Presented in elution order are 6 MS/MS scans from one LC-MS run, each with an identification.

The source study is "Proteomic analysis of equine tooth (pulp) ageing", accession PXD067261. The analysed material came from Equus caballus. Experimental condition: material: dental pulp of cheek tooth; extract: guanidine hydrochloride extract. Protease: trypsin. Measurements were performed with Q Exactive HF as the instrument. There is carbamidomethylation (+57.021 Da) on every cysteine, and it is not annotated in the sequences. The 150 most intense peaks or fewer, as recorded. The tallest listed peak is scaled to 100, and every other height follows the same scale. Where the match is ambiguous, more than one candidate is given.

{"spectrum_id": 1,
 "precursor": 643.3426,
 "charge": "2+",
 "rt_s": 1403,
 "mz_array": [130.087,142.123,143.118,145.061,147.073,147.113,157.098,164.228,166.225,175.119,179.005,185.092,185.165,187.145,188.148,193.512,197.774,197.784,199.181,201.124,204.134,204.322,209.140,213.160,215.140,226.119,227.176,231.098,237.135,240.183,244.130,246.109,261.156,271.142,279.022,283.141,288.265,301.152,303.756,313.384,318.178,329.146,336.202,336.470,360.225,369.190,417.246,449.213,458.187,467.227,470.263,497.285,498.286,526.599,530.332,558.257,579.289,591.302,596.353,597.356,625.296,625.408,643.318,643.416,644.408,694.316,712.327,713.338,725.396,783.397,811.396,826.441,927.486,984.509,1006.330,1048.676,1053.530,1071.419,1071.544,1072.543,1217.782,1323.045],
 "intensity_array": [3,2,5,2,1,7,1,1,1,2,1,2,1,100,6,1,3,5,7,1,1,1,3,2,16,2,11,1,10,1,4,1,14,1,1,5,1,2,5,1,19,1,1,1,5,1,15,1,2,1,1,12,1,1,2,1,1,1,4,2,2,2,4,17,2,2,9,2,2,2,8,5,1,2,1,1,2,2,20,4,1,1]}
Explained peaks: 187.145 a2, 1071.544 y10, 215.140 b2, 261.156 y2, 497.285 y4, 237.135 internal VH, 147.113 y1, 188.148 a2 isotope, 826.441 y7, 360.225 y3, 596.353 y5, 1072.543 y10 isotope, 244.130 y2-NH3, 209.140 internal VH-CO, 130.087 y1-NH3, 984.509 y9, 725.396 y6, 1053.530 y10-H2O, 145.061 internal SG, 597.356 y5 isotope, 927.486 y8, 498.286 y4 isotope, 246.109 internal SGT, 201.124 internal LS, 467.227 internal TEVH, 336.202 internal VHV, 231.098 internal TE
Leading candidate: TLSGTTEVHVNK (high)

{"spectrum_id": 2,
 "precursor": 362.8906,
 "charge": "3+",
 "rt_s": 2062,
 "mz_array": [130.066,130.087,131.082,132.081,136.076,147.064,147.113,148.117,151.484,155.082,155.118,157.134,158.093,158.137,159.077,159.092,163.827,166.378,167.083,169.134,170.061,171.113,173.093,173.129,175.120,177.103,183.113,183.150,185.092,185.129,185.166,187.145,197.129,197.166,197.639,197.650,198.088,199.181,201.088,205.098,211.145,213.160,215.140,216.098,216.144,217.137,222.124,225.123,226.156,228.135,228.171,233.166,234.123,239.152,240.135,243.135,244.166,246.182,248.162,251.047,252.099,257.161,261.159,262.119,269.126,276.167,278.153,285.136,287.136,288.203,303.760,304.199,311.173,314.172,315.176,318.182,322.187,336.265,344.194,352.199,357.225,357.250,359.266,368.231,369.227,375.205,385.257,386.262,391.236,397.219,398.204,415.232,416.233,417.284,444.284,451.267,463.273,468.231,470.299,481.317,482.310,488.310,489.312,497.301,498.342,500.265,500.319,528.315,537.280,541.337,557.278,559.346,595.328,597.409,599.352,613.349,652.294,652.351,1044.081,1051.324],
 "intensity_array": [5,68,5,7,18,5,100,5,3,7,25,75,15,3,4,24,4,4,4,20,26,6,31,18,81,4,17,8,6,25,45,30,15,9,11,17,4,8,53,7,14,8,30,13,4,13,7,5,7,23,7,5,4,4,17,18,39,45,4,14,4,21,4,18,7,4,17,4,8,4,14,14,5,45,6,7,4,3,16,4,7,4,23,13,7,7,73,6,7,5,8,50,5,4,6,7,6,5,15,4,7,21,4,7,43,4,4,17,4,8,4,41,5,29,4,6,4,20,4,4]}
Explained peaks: 147.113 y1, 130.087 y1-NH3, 415.232 b4, 314.172 internal LAE, 246.182 y2, 559.346 y5, 359.266 y3, 257.161 b2, 488.310 y4, 240.135 b2-NH3, 528.315 b5, 344.194 b3, 470.299 y4-H2O, 541.337 y5-H2O, 287.136 internal QSA, 398.204 b4-NH3, 228.171 y2-H2O, 269.126 internal QSA-H2O, 315.176 internal LAE isotope, 416.233 b4 isotope, 397.219 b4-H2O, 148.117 y1 isotope, 239.152 b2-H2O, 599.352 b6, 489.312 y4 isotope, 500.319 a5
Leading candidate: KQSALAELVK (high)

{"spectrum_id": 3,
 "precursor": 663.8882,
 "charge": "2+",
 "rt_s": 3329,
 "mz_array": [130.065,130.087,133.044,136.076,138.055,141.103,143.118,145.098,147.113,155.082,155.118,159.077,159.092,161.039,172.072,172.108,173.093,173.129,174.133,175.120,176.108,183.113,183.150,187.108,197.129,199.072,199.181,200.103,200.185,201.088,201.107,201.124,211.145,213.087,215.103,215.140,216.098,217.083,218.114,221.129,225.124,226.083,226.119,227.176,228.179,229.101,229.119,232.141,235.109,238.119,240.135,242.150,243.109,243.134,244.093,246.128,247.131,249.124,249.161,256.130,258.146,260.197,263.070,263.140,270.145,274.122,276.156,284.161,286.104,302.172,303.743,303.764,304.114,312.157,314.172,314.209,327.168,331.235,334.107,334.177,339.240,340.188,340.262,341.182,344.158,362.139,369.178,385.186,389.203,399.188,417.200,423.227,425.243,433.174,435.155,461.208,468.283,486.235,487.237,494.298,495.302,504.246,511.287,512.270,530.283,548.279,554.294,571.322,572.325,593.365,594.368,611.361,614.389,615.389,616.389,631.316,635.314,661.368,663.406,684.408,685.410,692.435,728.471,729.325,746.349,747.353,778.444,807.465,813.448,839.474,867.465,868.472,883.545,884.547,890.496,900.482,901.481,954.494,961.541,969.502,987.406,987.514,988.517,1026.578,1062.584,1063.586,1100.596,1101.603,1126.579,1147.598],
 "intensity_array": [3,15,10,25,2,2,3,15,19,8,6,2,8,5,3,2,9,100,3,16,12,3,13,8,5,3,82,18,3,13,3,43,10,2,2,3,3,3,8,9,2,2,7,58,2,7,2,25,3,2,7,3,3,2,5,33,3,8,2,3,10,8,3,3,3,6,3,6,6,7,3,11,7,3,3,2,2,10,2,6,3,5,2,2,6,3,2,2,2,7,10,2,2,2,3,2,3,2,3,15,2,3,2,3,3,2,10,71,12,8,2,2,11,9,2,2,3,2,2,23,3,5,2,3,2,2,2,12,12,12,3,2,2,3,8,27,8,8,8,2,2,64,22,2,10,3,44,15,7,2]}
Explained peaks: 199.181 a2, 571.322 y5, 987.514 y9, 227.176 b2, 1100.596 y10, 900.482 y8, 232.141 y2, 684.408 y6, 988.517 y9 isotope, 175.120 y1, 1101.603 y10 isotope, 813.448 y7, 572.325 y5 isotope, 417.200 internal LSSE, 554.294 y5-NH3, 901.481 y8 isotope, 304.114 internal SSE, 286.104 internal SSE-H2O, 344.158 y3-NH3, 340.188 internal EIP, 200.185 a2 isotope, 685.410 y6 isotope, 314.209 internal LLS, 340.262 b3, 969.502 y9-H2O, 228.179 b2 isotope
Leading candidate: LLLSSEIPIEGR (high)
Apparently also in the isolation window: TVTAM[+15.9949]DVVYALK (2+), giving 147.113 y1, 201.124 b2, 260.197 y2, 302.172 b3, 331.235 y3, 494.298 y4, 593.365 y5, 692.435 y6, 807.465 y7, 954.494 y8, 1126.579 y10

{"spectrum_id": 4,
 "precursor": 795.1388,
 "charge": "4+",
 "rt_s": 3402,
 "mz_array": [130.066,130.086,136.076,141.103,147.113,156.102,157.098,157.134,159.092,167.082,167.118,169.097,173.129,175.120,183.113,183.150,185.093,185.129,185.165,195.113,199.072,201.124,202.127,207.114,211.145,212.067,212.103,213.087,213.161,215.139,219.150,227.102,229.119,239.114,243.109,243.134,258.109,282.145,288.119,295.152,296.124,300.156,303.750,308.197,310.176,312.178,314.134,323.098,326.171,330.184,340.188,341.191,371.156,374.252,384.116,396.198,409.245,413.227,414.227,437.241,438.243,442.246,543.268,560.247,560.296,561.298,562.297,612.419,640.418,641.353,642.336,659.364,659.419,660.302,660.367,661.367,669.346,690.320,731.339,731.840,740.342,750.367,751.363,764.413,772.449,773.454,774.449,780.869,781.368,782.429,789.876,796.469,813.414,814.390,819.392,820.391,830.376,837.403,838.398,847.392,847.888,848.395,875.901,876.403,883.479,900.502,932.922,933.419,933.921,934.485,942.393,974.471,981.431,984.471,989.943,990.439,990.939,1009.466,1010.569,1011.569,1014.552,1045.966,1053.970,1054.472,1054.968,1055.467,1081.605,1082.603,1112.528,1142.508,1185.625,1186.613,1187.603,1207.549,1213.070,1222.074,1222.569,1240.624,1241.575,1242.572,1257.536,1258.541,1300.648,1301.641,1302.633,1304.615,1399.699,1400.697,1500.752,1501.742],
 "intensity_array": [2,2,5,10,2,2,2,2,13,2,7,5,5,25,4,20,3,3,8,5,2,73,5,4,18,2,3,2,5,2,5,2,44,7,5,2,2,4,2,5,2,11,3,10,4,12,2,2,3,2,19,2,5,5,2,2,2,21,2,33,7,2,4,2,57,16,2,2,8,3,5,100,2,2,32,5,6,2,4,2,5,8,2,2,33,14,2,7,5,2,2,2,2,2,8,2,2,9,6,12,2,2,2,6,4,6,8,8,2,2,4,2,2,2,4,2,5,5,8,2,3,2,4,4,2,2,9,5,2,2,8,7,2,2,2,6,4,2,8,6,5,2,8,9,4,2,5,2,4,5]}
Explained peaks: 659.364 y5, 201.124 a2, 560.296 y4, 229.119 b2, 772.449 y6, 437.241 internal PPLE, 660.367 y5 isotope, 175.120 y1, 413.227 y3, 183.150 internal PL-CO, 340.188 internal PLE, 211.145 internal PL, 561.298 y4 isotope, 773.454 y6 isotope, 312.178 y2, 300.156 b3, 308.197 internal PPL, 141.103 internal AP-CO, 1301.641 y11 isotope, 1300.648 y11, 1185.625 y10, 185.165 internal IV-CO, 438.243 internal PPLE isotope, 167.118 internal PP-CO, 239.114 internal HT, 900.502 y7, 195.113 internal PP, 295.152 y2-NH3, 661.367 y5 2nd isotope, 642.336 y5-NH3, 213.161 internal IV, 202.127 a2 isotope, 243.109 internal NQ, 169.097 internal AP, 1302.633 y11 2nd isotope, 1500.752 y13, 282.145 b3-H2O, 543.268 y4-NH3, 883.479 y7-NH3, 1014.552 y8, 185.129 internal LA, 185.093 internal PS, 641.353 y5-H2O, 296.124 internal EPS-H2O, 167.082 internal PS-H2O, 157.134 internal LA-CO, 243.134 internal LE, 157.098 internal PS-CO, 215.139 internal LE-CO, 1213.070 y21-NH3^2+, 414.227 y3 isotope, 442.246 y7-NH3^2+, 258.109 internal QE, 314.134 internal EPS, 227.102 internal EP, 562.297 y4 2nd isotope, 341.191 internal PLE isotope, 330.184 y5^2+, 396.198 y3-NH3
Leading candidate: DLAPPLEPSESFQEHTVDGNNQIVFTHR (high)

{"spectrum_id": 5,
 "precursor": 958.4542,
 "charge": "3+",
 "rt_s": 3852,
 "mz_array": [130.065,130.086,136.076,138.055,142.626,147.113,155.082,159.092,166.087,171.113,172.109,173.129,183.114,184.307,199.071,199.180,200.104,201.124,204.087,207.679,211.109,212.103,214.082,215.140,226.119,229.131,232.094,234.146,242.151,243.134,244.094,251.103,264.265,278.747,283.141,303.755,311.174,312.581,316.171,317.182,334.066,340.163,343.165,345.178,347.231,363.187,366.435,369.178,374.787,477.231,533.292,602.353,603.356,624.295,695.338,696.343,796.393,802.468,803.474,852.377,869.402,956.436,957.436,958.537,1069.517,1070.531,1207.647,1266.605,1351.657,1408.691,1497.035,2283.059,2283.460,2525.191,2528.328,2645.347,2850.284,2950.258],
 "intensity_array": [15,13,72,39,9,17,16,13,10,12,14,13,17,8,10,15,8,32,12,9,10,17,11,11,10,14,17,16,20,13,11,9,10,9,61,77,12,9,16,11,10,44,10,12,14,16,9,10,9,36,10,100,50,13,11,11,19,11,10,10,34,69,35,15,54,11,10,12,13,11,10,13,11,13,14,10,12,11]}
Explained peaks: 136.076 Y immonium, 956.436 y9, 283.141 internal PGQ, 1069.517 y10, 340.163 internal GPGQ, 477.231 y4, 957.436 y9 isotope, 869.402 y8, 201.124 b2, 183.114 b2-H2O, 147.113 y1, 212.103 internal GPG, 363.187 y3, 1351.657 y13, 130.086 y1-NH3, 173.129 a2, 624.295 y5, 311.174 internal VGPG, 345.178 y3-H2O, 1408.691 y14, 695.338 y6, 852.377 y8-NH3
Leading candidate: ISENSYSLDDLEVGPGQLSSSAFNSEK (fairly high)

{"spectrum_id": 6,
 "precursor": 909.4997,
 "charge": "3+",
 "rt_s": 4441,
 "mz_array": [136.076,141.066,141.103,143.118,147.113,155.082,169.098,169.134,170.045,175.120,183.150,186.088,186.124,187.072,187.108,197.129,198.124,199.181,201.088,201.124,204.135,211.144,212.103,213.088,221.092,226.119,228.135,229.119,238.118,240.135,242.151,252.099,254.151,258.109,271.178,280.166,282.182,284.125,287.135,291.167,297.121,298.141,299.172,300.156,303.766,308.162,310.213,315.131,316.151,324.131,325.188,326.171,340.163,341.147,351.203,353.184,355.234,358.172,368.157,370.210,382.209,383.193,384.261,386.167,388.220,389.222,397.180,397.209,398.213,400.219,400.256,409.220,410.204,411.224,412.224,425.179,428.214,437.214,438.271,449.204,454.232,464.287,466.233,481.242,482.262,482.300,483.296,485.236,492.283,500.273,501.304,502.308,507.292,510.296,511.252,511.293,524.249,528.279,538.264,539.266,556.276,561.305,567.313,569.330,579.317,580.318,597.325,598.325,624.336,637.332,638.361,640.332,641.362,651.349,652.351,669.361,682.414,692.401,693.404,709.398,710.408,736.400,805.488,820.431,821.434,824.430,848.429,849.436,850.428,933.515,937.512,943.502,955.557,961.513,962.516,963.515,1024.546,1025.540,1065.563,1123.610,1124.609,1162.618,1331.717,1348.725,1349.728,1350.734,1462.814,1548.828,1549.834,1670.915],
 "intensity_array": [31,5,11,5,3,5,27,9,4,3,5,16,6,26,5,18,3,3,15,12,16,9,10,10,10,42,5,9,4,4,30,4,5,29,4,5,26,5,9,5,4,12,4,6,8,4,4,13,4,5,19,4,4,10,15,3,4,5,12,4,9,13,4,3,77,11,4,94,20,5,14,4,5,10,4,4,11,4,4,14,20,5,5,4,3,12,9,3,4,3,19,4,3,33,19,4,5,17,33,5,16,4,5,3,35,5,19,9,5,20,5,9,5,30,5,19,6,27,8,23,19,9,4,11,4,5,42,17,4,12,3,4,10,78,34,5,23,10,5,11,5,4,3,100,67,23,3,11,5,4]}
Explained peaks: 1348.725 y13, 397.209 internal PALD, 388.220 y4, 1349.728 y13 isotope, 510.296 internal PALDL, 538.264 b7-H2O, 651.349 b8-H2O, 242.151 y5-H2O^2+, 258.109 internal AGE, 282.182 internal LPA, 1024.546 y10, 709.398 y7, 1350.734 y13 2nd isotope, 398.213 internal PALD isotope, 597.325 internal PALDLS, 325.188 internal PQV, 669.361 b8, 501.304 y5, 528.279 a7, 204.135 y2, 186.088 b3, 556.276 b7, 315.131 b4, 368.157 b5-H2O, 298.141 internal DLS-H2O, 389.222 y4 isotope, 1123.610 y11, 1548.828 y15, 640.332 internal PQVSLD, 287.135 a4, 483.296 y5-H2O, 598.325 internal PALDLS isotope, 186.124 y2-H2O, 300.156 internal ALD, 324.131 internal DAH, 824.430 y8, 638.361 y6, 358.172 a5, 1549.834 y15 isotope, 291.167 y3, 641.362 a8, 652.351 b8-H2O isotope, 187.108 y2-NH3, 539.266 b7-H2O isotope, 1124.609 y11 isotope, 1065.563 b12, 437.214 internal LDAH, 297.121 b4-H2O, 370.210 y4-H2O, 316.151 internal DLS, 425.179 b6-H2O, 438.271 internal IPQV, 355.234 internal AGLL, 502.308 y5 isotope, 147.113 y1, 386.167 b5, 937.512 y9
Leading candidate: GAGEAGLLPALDLSIPQVSLDAHLPSGK (high)